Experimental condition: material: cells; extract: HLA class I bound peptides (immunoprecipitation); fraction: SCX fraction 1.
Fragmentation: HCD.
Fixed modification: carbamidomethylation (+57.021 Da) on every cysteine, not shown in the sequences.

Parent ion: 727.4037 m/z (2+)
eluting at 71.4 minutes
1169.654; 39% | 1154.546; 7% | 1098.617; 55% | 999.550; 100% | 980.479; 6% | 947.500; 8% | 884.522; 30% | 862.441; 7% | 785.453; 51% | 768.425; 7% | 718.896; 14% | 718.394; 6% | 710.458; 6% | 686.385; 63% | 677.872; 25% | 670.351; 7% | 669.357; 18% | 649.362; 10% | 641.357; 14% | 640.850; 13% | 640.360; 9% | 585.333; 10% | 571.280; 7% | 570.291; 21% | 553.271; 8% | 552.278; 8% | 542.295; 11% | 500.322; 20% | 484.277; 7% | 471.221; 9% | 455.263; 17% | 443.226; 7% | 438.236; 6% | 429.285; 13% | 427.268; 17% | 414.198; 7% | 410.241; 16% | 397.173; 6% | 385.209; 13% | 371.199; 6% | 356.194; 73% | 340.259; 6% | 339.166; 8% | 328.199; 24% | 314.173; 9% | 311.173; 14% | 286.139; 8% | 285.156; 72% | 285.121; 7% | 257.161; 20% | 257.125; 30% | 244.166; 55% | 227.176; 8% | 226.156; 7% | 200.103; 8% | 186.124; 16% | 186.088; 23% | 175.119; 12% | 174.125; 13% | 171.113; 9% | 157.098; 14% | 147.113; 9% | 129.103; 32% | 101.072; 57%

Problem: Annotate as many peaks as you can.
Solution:
  101.07 Imm-Q
  129.10 a2
  147.11 y1
  157.10 b2
  171.11 int(AV)
  186.09 int(GQ)
  186.12 int(GK)
  200.10 int(QA)
  226.16 y2-18
  244.17 y2
  257.13 int(GQA)
  257.16 a3
  285.16 b3
  286.14 int(AVD)
  314.17 int(VDV)
  328.20 a4
  339.17 b4-17
  356.19 b4
  385.21 int(AVDV)
  414.20 int(QAVD)
  427.27 a5
  429.29 y4
  438.24 b5-17
  455.26 b5
  500.32 y5
  542.30 a6
  552.28 b6-18
  570.29 b6
  585.33 y12^2
  640.36 y13-18^2
  640.85 y13-17^2
  641.36 y13-17^2 M+1
  649.36 y13^2
  669.36 b7
  677.87 y14^2
  686.39 y7
  718.39 precursor-18^2
  718.90 precursor-17^2
  768.43 b8
  785.45 y8
  884.52 y9
  999.55 y10
  1098.62 y11
  1169.65 y12

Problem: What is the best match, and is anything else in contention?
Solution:
  VGQAVDVVGQ(+0.98)AGKPK, probability 99%

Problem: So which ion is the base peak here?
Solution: m/z: 999.550 | Ion: y10 | Description: the last 10 residues (DVVGQAGKPK), charge 1+